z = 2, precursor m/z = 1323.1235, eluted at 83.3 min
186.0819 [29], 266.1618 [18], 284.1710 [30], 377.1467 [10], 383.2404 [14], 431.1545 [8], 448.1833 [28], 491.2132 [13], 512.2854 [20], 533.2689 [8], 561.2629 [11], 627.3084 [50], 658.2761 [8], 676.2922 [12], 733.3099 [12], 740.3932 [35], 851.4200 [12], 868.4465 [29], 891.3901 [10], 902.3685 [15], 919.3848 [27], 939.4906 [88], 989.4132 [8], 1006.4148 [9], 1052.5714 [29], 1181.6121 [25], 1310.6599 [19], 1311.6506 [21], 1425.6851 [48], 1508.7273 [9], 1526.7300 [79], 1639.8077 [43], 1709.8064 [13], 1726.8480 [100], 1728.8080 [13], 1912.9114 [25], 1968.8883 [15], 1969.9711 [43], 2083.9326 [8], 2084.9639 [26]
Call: ANFDLDGWSLTDEEIAQIDEVHK (confidence 0.99)
PTMs: none; Calculated mass: 2644.2293 Da; Error: +1.2 ppm; Share of listed intensity explained: 91%; Cleavages seen: 18 of 22; Order taken from the database: A1-D4, H22-K23
Assignments:
* 266.1618 = y2-H2O
* 284.1710 = y2
* 377.1467 = internal-NFD
* 383.2404 = y3
* 431.1545 = b4-NH3
* 448.1833 = b4
* 491.2132 = internal-FDLD
* 512.2854 = y4
* 533.2689 = a5
* 561.2629 = b5
* 627.3084 = y5
* 658.2761 = b6-H2O
* 676.2922 = b6
* 733.3099 = b7
* 740.3932 = y6
* 851.4200 = y7-NH3
* 868.4465 = y7
* 902.3685 = b8-NH3
* 919.3848 = b8
* 939.4906 = y8
* 989.4132 = b9-NH3
* 1006.4148 = b9
* 1052.5714 = y9
* 1181.6121 = y10
* 1310.6599 = y11
* 1425.6851 = y12
* 1508.7273 = y13-H2O
* 1526.7300 = y13
* 1639.8077 = y14
* 1709.8064 = y15-NH3
* 1726.8480 = y15
* 1912.9114 = y16
* 1969.9711 = y17
* 2084.9639 = y18

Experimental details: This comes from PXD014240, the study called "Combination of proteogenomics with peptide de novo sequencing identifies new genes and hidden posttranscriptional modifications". The origin of the sample is Sordaria macrospora. The sample: strain: R19027 (wild type); genotype: wild type; genome: PRJNA391581; material: mycelium; time: 7 days; medium: BMM liquid medium; method: trypsin digestion, pH 8. The peptides result from digestion with trypsin.